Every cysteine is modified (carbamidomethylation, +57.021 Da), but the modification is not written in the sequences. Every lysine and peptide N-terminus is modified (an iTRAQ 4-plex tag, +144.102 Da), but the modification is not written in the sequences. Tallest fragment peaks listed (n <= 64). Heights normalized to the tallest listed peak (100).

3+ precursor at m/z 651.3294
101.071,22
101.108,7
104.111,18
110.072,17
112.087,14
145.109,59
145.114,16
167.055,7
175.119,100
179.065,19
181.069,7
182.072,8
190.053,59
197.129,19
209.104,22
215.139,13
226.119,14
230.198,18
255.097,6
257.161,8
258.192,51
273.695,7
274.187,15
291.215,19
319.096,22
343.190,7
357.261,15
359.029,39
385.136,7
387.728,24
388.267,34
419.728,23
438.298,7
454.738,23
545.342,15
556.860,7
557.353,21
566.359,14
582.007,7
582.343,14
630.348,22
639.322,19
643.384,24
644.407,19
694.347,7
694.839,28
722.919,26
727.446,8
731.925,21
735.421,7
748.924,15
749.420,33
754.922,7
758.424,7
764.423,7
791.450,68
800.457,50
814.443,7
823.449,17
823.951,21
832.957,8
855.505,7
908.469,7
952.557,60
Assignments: y1 175.119, y2 274.187, y5 545.342, y6 644.407, y7 791.450, y2-NH3 257.161, y7-CH4SO 727.446, y8-CH4SO 855.505, y9-CH4SO 952.557, b6-H3PO4^2 419.728, a3 438.298, Imm-Q 101.071, Imm-H 110.072, Imm-R-NH3 112.087, tag ion 145.109
Proposed peptide: HAIM(+15.99)RS(+79.97)PQM(+15.99)VSAIVR
How sure: 90%
Could also be: -
Modifications: oxidation on M4, phosphorylation on S6 and oxidation on M9
Elemental formula: C76[13C]3H139N25[15N]O25PS2
Theoretical neutral mass: 1950.9655 Da
Precursor mass error: +0.5 ppm
Explained intensity: 33%
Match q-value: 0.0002
Source protein: Catenin beta-1 (Ctnnb1, Q02248)
Location: 186-200
Species: Mus musculus

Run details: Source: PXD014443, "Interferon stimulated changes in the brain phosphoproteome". Sample origin: Mus musculus. Digestion: trypsin. Run on Q Exactive.